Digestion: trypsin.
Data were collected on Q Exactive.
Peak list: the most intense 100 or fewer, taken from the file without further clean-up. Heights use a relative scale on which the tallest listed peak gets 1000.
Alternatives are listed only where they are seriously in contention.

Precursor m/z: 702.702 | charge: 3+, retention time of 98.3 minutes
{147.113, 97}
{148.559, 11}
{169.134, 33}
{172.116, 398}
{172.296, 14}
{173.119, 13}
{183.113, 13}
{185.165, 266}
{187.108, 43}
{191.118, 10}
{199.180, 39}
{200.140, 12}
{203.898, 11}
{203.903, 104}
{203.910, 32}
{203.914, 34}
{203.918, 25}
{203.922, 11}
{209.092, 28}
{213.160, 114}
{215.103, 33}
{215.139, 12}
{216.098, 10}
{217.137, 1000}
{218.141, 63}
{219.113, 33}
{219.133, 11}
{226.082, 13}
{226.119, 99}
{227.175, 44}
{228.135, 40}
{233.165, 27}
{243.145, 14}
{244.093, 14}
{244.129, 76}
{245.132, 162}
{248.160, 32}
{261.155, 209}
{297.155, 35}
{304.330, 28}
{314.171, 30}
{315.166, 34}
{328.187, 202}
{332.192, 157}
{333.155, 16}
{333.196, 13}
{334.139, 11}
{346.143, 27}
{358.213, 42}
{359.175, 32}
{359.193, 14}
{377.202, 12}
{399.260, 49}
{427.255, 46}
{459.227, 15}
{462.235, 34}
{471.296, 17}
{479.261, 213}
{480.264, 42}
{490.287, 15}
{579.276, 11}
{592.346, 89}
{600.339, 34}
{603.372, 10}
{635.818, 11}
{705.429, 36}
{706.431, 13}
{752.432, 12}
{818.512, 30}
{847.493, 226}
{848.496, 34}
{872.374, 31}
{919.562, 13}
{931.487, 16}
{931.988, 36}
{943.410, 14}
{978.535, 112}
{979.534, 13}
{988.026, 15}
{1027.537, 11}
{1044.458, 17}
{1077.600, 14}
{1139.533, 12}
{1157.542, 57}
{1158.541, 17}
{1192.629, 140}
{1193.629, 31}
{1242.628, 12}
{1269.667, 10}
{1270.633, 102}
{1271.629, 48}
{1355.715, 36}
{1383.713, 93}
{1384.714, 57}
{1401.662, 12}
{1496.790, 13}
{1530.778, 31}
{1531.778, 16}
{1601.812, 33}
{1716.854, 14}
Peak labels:
147.113 → y1
191.118 → internal-FA-CO
199.180 → internal-LL-CO
200.140 → internal-LN-CO
215.139 → internal-TL
216.098 → internal-NE-CO
217.137 → a2
218.141 → a2 iso1
219.113 → internal-FA
226.082 → internal-NE-H2O
227.175 → internal-LL
228.135 → internal-LN
243.145 → y2-H2O
244.093 → internal-NE
244.129 → y2-NH3
245.132 → b2
261.155 → y2
315.166 → y3-NH3
332.192 → y3
333.155 → internal-FAN
333.196 → y3 iso1
359.175 → b3
399.260 → internal-ATLL
462.235 → y4-NH3
479.261 → y4
480.264 → y4 iso1
592.346 → y5
705.429 → y6
706.431 → y6 iso1
752.432 → y13++
818.512 → y7
919.562 → y8
931.487 → y16++
931.988 → y16++ iso1
988.026 → y17++
1401.662 → b12
Candidate: MLNEDELRDATLLIFANK [99%]
Modifications: none
Molecular formula: C92H152N24O30S
Monoisotopic mass: 2105.0827 Da
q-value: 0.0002
Order taken from the database: E4-D5, E6-A10